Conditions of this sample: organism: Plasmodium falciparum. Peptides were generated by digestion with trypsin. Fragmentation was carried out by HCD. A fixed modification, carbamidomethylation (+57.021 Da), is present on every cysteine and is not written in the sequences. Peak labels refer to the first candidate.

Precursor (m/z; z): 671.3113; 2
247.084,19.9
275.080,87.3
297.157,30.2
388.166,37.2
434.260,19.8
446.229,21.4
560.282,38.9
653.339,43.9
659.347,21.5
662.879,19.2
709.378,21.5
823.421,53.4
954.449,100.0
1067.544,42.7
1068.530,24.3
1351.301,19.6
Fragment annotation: 434.260 -> y4 | 709.378 -> y7 +STS | 823.421 -> y8 +N | 954.449 -> y9 +M | 1067.544 -> y10 +I | 275.080 -> b2 +NC | 388.166 -> b3 +I | 247.084 -> a2
Possible sequences:
* NCIMNSTSSSLK 0.90
PTMs: only the fixed ones | Calculated monoisotopic mass: 1340.6064 Da | Error: +1.2 ppm | Matched intensity: 64% | Backbone bonds with an ion: 5 of 11 | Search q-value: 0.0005 | Order taken from the database: N1-C2, S6-S8, S9-K12